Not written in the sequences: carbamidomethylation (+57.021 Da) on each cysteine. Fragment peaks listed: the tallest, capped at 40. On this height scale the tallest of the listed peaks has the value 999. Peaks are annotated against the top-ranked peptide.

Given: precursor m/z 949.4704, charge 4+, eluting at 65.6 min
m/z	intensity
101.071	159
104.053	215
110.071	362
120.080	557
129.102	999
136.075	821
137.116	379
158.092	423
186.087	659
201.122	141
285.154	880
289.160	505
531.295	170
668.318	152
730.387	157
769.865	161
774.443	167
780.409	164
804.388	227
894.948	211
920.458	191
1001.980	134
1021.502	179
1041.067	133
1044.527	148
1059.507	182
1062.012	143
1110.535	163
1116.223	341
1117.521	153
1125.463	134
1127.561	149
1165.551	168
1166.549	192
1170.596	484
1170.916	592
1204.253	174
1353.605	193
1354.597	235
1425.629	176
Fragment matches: 668.318: y5, 1059.507: y27^3, 1116.223: y29^3, 1170.596: y30^3, 186.087: b2, 285.154: b3, 804.388: b8, 129.102: y1-H2O, 158.092: a2, 101.071: Q immonium, 104.053: M immonium, 120.080: F immonium, 136.075: Y immonium
Proposed sequence: NAVYGIDAMNPSSRDDFTEFGKLLKDKITQYEK picked at isotope +1, probability 0.50 or NAVYGIDAMN(+0.98)PSSRDDFTEFGKLLKDKITQYEK, probability 0.10
The 1 Da shift has two readings: isotope or deamidation.
Neutral mass: 3793.852 Da (M+1 peak)

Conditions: Source organism: Homo sapiens. The sample: material: cell lysate; method: SILAC, Q Exactive; silac pair: MCF-10A vs MCF-7. The method of fragmentation was HCD.